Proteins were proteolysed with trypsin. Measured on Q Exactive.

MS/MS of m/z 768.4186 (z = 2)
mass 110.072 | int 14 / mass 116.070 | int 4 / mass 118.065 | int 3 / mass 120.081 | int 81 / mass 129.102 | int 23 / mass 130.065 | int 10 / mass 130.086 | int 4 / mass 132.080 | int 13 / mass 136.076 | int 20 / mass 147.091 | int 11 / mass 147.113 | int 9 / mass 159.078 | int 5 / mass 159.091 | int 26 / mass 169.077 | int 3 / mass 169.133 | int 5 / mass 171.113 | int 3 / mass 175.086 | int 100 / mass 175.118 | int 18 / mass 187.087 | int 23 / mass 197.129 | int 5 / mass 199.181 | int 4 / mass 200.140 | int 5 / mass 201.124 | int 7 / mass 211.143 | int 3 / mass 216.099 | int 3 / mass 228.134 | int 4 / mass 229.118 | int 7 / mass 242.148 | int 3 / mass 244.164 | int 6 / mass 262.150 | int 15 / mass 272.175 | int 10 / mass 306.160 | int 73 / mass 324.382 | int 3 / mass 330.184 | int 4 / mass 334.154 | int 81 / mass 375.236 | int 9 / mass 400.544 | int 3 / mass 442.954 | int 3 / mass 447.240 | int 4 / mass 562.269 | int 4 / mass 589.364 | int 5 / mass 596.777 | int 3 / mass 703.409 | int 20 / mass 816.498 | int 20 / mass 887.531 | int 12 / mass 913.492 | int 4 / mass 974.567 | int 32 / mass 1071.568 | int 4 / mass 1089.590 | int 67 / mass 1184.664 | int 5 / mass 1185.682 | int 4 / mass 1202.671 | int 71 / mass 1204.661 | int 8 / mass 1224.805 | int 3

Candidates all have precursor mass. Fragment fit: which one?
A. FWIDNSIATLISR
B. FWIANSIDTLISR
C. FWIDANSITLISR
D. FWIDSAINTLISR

D, i.e. FWIDSAINTLISR. Looking at matched b and y ions, we get 10 for A, 8 for B, 10 for C and 13 for D.

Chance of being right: 0.99
Peak labels: Imm-F at 120.081; int SA at 159.078; Imm-W at 159.091; y1 at 175.118; int IN-CO at 200.140; int IS at 201.124; int NT at 216.099; int IN at 228.134; int ID at 229.118; y2 at 262.150; a2 at 306.160; b2 at 334.154; y3 at 375.236; b3 at 447.240; b4 at 562.269; y5 at 589.364; y6 at 703.409; y7 at 816.498; y8 at 887.531; y9 at 974.567; y10-H2O at 1071.568; y10 at 1089.590; y11-H2O at 1184.664; y11 at 1202.671